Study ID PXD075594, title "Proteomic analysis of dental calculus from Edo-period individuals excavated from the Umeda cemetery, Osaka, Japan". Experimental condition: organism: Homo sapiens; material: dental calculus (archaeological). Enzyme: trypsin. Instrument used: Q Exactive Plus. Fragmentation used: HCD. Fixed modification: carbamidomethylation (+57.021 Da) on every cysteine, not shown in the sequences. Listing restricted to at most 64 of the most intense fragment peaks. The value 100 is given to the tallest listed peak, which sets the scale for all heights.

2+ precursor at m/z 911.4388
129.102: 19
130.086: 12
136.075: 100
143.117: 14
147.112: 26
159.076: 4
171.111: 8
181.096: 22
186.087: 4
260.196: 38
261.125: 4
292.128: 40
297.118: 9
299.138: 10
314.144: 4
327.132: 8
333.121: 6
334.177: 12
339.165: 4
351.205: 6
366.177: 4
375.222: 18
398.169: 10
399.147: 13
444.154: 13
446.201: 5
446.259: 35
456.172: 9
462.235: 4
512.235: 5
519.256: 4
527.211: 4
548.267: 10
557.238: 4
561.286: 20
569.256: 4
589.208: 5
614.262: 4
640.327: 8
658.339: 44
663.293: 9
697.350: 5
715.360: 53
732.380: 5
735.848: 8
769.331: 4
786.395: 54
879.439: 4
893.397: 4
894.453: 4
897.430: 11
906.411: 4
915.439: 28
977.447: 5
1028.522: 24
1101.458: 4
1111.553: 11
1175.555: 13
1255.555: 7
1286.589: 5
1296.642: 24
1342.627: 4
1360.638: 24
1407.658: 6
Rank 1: GLYQGQM(ox)LEAGPN(deam)ADIK 99%
Elemental formula: C78H124N20O28S | Precursor error: +0.9 ppm | Matched intensity: 79% | Measured neutral mass: 1820.863 Da | Order not shown by the fragments: G1-L2
Labelled peaks:
y1-H2O: 129.102
y1-NH3: 130.086
imm(Y): 136.075
a2: 143.117
y1: 147.112
b2: 171.111
int. QG: 186.087
y2: 260.196
int. M(ox)L: 261.125
int. YQ: 292.128
int. QGQ: 314.144
int. GQM(ox): 333.121
b3: 334.177
y3: 375.222
int. PN(deam)AD: 399.147
y4: 446.259
b4: 462.235
int. PN(deam)ADI: 512.235
b5: 519.256
y5: 561.286
y6-H2O: 640.327
y6: 658.339
y7-H2O: 697.350
y7: 715.360
y14-H2O++: 735.848
y8: 786.395
precursor-CH4SO++: 879.439
y9-H2O: 897.430
y9: 915.439
y10: 1028.522
y11-CH4SO: 1111.553
y11: 1175.555
y12-NH3: 1286.589
y13-CH4SO: 1296.642
y13-H2O: 1342.627
y13: 1360.638